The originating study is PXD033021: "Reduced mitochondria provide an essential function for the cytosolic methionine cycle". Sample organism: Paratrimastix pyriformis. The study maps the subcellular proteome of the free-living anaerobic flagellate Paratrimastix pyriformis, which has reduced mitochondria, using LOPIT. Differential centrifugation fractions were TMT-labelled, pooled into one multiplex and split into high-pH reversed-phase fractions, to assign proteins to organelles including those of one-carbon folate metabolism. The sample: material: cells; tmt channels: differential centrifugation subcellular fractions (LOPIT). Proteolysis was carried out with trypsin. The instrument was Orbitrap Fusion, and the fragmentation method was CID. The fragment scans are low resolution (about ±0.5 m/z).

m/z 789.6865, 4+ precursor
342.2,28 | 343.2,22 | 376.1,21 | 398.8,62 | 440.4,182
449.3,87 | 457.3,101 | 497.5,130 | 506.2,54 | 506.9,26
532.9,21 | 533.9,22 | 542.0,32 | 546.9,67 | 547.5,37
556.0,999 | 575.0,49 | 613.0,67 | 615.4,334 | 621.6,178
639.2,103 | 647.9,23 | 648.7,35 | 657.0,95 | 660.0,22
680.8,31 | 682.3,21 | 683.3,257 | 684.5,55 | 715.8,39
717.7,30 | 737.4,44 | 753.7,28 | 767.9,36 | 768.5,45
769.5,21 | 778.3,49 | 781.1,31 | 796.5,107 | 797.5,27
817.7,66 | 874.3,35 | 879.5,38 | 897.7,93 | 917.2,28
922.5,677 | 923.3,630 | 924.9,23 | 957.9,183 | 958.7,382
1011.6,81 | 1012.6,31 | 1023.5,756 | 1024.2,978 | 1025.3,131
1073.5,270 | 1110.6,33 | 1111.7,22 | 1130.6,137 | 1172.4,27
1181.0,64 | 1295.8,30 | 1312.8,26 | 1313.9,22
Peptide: (+229.16)-LNPELTNVMAPIVTDAVQIVHRPENR, secure, 99%
PTMs: a TMT 6/10/11-plex tag on the N-terminus; Calculated monoisotopic mass: 3154.7124 Da; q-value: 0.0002; Source protein: T-complex protein 1 subunit zeta 2 (PAPYR_10494, A0ABQ8U8P9); Taxon: Paratrimastix pyriformis
Labelled peaks: 575.0 = y9++ | 660.0 = y11++ | 767.9 = y13++ | 922.5 = y16++ | 615.4 = y16+++ | 957.9 = y17++ | 639.2 = y17+++ | 1023.5 = y18++ | 1073.5 = y19++ | 457.3 = b2 | 683.3 = b4 | 796.5 = b5 | 897.7 = b6 | 449.3 = b6++ | 1011.6 = b7 | 1110.6 = b8 | 556.0 = b8++ | 621.6 = b9++ | 657.0 = b10++ | 879.5 = b6-H2O | 1295.8 = b10-NH3 | 797.5 = b5 M+1 | 1012.6 = b7 M+1 | 1111.7 = b8 M+1